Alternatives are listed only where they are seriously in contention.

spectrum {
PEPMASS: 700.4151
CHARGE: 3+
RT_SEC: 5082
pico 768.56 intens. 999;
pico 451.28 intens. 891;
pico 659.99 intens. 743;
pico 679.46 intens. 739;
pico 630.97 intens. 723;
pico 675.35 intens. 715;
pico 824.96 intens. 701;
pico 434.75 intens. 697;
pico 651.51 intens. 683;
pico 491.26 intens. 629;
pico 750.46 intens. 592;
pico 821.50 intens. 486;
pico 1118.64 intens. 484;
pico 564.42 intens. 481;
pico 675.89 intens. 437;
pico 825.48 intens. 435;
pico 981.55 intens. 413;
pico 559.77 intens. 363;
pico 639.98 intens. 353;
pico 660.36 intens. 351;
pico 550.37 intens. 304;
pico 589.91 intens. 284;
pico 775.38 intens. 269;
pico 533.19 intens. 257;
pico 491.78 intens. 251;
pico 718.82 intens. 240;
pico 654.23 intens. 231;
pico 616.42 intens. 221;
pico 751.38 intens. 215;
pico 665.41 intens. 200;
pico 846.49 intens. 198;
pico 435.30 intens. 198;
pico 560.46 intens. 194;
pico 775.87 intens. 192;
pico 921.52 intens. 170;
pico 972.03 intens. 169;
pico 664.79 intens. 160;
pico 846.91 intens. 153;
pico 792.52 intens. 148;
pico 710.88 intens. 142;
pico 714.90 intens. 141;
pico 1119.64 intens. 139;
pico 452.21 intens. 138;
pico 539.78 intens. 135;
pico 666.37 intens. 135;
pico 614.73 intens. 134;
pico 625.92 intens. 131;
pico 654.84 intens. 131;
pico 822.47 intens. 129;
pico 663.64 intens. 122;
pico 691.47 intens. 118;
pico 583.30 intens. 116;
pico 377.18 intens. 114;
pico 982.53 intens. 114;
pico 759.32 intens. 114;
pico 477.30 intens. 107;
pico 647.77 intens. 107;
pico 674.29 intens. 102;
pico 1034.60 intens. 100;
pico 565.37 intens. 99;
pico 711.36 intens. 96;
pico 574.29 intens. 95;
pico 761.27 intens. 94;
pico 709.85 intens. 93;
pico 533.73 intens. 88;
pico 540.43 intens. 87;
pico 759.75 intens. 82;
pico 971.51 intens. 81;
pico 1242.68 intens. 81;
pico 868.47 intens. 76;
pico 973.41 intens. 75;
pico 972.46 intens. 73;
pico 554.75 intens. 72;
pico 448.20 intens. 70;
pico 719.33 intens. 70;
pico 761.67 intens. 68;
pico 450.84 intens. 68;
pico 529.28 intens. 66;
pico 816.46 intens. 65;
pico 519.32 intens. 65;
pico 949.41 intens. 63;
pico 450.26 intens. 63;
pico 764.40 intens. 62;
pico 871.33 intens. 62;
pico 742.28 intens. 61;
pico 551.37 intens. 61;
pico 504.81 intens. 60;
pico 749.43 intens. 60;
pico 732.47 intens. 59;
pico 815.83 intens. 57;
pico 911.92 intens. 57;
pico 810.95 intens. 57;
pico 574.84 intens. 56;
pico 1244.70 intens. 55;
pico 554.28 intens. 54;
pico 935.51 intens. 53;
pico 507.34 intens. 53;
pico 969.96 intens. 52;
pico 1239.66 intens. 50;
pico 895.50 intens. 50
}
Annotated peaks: 768.56 [b12^2+], 451.28 [y1], 679.46 [y3], 630.97 [b9-H2O^2+], 675.35 [b10^2+], 824.96 [b13^2+], 434.75 [b5^2+], 491.26 [b6^2+], 750.46 [y4], 821.50 [y5], 1118.64 [y8], 564.42 [y2], 981.55 [b6], 559.77 [y8^2+], 639.98 [b9^2+], 616.42 [b3 or y9^2+], 751.38 [y4 isotope], 710.88 [b11^2+], 1119.64 [y8 isotope], 452.21 [y1 isotope], 539.78 [b7^2+], 822.47 [y5 isotope], 583.30 [b8^2+], 377.18 [b4^2+], 982.53 [b6 isotope], 565.37 [y2 isotope], 574.29 [b8-H2O^2+], 868.47 [b5], 732.47 [y4-H2O]
Candidates: {"[TMTpro]-TPLHDLPSLAADLK[TMTpro]": "secure, 99%"}
Theoretical neutral mass: 2098.2283 Da
Cleavages seen: 10 of 13
Species: Streptomyces formicae
Precursor neutral mass: 2098.223 Da
Order taken from the database: T1-H4

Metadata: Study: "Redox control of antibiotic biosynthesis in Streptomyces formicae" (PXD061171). The sample derives from Streptomyces formicae. Experimental condition: material: whole-cell biomass; medium: SFM agar; time: 5 days growth. The proteins were cleaved with trypsin. Fragment spectra were generated by CID and measured on Orbitrap Eclipse. MS2 resolution: low (0.5 m/z tolerance).